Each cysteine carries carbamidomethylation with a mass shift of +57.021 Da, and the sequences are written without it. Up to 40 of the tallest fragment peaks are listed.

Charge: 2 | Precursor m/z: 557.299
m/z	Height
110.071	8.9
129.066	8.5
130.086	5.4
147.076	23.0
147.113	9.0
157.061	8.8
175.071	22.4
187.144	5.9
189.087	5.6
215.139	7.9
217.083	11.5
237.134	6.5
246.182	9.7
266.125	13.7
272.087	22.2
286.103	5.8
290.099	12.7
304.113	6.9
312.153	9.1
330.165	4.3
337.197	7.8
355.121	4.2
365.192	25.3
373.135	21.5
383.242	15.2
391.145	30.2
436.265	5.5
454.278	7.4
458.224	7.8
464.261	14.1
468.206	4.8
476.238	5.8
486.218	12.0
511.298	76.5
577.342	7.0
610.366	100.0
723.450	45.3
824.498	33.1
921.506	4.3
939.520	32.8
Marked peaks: y1 (147.113), y2 (246.182), y3 (383.242), y4 (454.278), y5 (511.298), y6 (610.366), y7 (723.450), y8 (824.498), y9 (939.520), b2 (175.071), b3 (290.099), b4 (391.145), y1-NH3 (130.086), y4-H2O (436.265), y9-H2O (921.506), b2-H2O (157.061), b3-H2O (272.087), b4-H2O (373.135), b5-H2O (486.218), a2 (147.076), internal-GA (129.066), internal-TL-CO (187.144), internal-DT-CO (189.087), internal-TL (215.139), internal-DT (217.083), internal-HV (237.134), internal-GAH (266.125), internal-SDT-H2O (286.103), internal-SDT (304.113), internal-DTL-H2O (312.153), internal-DTL (330.165), internal-VGAH (365.192), immonium H (110.071)
Proposed sequence: SSDTLVGAHVK
Chance of being right: 0.99
Bond coverage: 9 of 10

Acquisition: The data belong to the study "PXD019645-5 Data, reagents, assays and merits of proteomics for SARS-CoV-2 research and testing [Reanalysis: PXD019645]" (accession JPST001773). The protease used was trypsin. Measured on Orbitrap Fusion Lumos.